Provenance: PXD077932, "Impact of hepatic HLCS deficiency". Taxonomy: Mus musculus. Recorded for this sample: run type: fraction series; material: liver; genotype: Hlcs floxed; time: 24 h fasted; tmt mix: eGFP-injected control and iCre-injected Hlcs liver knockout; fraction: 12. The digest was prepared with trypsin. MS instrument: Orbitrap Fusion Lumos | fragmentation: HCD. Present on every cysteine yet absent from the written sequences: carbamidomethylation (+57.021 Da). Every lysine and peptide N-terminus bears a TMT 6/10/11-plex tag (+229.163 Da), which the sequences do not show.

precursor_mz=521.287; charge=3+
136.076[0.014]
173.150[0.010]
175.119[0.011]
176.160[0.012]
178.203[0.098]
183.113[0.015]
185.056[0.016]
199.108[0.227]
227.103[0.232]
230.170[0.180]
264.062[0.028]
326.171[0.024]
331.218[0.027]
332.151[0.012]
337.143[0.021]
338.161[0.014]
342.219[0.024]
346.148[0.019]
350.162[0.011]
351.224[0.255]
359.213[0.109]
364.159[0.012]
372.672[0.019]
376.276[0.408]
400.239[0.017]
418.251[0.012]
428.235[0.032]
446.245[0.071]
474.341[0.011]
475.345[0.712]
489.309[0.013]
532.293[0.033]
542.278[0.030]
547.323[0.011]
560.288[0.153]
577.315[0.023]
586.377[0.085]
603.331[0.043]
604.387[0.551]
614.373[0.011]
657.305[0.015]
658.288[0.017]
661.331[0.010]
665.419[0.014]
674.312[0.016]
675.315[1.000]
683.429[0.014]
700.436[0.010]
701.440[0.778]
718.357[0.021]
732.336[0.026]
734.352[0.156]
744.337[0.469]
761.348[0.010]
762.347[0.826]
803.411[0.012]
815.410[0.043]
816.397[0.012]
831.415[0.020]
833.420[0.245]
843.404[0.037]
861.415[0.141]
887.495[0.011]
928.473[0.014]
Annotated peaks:
376.276: y1 +K
475.345: y2 +V
604.387: y3 +E
701.440: y4 +P
351.224: y4 2+
359.213: b1 +E
446.245: b2 +S
560.288: b3 +N
675.315: b4 +D
762.347: b5 +S
861.415: b6 +V
586.377: y3-H2O
683.429: y4-H2O
342.219: y4-H2O 2+
428.235: b2-H2O
542.278: b3-H2O
657.305: b4-H2O
658.288: b4-NH3
744.337: b5-H2O
843.404: b6-H2O
331.218: a1
418.251: a2
532.293: a3
734.352: a5
833.420: a6
199.108: internal PE-CO
227.103: internal PE
326.171: internal VPE
230.170: tag ion
Match: ESNDSVPEVK
Probability: 0.99
Mods: only the fixed ones
Chemical formula: C61[13C]8H114N14[15N]2O24
Intensity explained: 91%
Backbone bonds with an ion: 9 of 9
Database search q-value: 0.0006
Neutral mass: 1560.839 Da
Stretches of unproven order: none